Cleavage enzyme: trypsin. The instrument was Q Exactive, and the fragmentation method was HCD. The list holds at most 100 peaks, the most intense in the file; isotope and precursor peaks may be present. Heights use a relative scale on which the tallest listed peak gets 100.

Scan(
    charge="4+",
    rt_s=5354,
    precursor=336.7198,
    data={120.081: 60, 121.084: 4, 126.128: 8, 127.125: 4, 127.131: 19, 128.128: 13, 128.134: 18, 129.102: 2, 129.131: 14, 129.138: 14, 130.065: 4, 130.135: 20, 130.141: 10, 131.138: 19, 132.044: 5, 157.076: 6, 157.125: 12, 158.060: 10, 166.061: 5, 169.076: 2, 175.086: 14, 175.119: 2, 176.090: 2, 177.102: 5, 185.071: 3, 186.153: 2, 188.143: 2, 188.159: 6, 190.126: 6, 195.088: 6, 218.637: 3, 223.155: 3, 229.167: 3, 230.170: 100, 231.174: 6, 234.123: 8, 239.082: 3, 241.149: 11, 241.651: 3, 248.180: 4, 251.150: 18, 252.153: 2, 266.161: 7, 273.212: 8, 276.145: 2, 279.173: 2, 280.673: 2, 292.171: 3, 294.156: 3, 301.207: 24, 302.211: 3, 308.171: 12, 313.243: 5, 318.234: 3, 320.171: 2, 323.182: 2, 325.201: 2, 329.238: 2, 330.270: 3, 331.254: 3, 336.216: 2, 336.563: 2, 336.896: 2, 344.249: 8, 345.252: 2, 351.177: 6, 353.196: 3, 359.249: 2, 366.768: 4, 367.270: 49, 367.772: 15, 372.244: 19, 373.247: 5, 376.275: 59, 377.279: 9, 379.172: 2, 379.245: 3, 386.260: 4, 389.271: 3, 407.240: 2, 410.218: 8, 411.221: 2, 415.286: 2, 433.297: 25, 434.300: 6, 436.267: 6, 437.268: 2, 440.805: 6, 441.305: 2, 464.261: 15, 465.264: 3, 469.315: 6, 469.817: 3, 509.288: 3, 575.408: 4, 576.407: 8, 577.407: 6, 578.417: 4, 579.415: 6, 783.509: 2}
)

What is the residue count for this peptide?
The peptide is 8 residues long.

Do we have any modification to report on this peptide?
Yes, the peptide carries a TMT 6/10/11-plex tag on K7 and a TMT 6/10/11-plex tag on K8.

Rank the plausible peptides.
IHGVGFK[+229.1629]K[+229.1629]
Probability correct: 0.99

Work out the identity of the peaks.
mz,ion
120.081,immonium F
121.084,immonium F+i
126.128,tag reporter
127.125,tag reporter
127.131,tag reporter
128.128,tag reporter
128.134,tag reporter
129.131,tag reporter
129.138,tag reporter
130.135,tag reporter
130.141,tag reporter
131.138,tag reporter
223.155,a2
230.170,whole tag
231.174,whole tag+i
251.150,b2
252.153,b2+i
294.156,internal HGV
308.171,b3
351.177,internal HGVG
359.249,y1-NH3
367.270,y2(2+)
367.772,y2(2+)+i
376.275,y1
377.279,y1+i
379.245,a4
407.240,b4
436.267,a5
437.268,a5+i
440.805,y3(2+)
441.305,y3(2+)+i
464.261,b5
465.264,b5+i
469.315,y4(2+)
469.817,y4(2+)+i

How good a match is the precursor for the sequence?
The calculated m/z comes out at 336.7195, for an error of +0.7 ppm.

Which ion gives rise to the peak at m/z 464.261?
m/z 464.261: b5, the first 5 residues (IHGVG), charge 1+.